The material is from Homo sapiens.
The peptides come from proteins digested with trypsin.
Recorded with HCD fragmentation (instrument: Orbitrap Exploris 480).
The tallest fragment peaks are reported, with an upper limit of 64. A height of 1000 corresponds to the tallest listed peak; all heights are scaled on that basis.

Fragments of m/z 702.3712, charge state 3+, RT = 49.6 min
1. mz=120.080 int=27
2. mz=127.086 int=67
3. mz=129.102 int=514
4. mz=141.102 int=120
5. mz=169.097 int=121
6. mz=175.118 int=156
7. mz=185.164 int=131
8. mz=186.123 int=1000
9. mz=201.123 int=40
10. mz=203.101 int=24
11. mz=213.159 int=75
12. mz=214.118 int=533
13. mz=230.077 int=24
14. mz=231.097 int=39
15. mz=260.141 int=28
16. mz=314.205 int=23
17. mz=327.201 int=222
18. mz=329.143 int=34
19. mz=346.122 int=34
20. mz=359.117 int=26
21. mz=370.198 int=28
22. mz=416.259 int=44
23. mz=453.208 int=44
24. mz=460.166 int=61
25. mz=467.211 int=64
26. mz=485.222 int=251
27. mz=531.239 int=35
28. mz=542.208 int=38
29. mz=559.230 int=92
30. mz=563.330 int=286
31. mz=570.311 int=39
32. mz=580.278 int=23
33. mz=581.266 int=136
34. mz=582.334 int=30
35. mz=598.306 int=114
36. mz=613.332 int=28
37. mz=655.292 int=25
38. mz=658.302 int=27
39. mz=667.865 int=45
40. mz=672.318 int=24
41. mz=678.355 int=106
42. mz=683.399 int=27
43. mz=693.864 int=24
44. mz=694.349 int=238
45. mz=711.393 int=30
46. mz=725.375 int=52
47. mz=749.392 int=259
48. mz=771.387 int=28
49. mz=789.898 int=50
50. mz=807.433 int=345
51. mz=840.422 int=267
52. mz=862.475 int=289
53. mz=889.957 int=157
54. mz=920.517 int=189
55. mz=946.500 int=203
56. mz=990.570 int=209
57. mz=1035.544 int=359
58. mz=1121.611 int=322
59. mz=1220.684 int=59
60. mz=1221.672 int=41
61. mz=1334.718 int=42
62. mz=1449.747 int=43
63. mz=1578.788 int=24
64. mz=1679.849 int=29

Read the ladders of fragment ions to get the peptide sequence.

Precursor m/z 702.3712, charge 3+, neutral mass 2104.092 Da.

Stepping through the y ions from the C-terminus, beginning from water plus a proton (19.018):
y1 175.118: +156.100 = R
y ion 416.259: +241.141 = perhaps L/I + Q (order unknown)
y ion 563.330: +147.071 = F
y ion 678.355: +115.025 = D
y ion 749.392: +71.037 = A
y ion 862.475: +113.083 = L/I
y ion 990.570: +128.095 = K
y ion 1121.611: +131.041 = M
y ion 1220.684: +99.073 = V
y ion 1334.718: +114.034 = N
y ion 1449.747: +115.029 = D
y ion 1578.788: +129.041 = E
y ion 1679.849: +101.061 = T
Subtracting the last y ion from MH+: 425.25 = residues left unassigned

b-ion ladder, read starting at the N-terminus, from a single proton (1.007):
b2 214.118: +213.111 = perhaps G + R, or N + V (order unknown)
b3 327.201: +113.083 = L/I
b ion 771.387: +444.186 = residues left unassigned

Across the two ladders, b 327.201 to the complement of y 1679.849: 99.06 = V

Putting the steps together: (213.111 Da)LVTEDNVMKLADF(241.141 Da)R. This is not a full sequence. Each L may be isoleucine.

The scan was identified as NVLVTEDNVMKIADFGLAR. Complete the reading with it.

NV weighs 213.111, for the gap of 213.111.
GLA weighs 241.143, for the gap of 241.141.
Whole peptide: calculated 2104.099 Da, measured 2104.092.

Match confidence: 99%
Identified fragments: 186.123 a2; 214.118 b2; 1121.611 y10; 862.475 y8; 563.330 y5; 840.422 y15^2; 749.392 y7; 327.201 b3; 990.570 y9; 946.500 y17^2; 889.957 y16^2; 175.118 y1; 185.164 int(VL-28); 678.355 y6; 213.159 int(VL); 460.166 int(TEDN); 1220.684 y11; 725.375 y13^2; 789.898 y14^2; 667.865 y12^2; 416.259 y4; 1449.747 y13; 1334.718 y12; 201.123 int(VT); 231.097 int(TE); 346.122 int(TED); 329.143 int(DNV); 1679.849 y15; 260.141 int(MK); 771.387 b7; 120.080 immonium F; 359.117 int(EDN); 230.077 int(DN); 203.101 int(TE-28); 1578.788 y14; 314.205 int(LVT)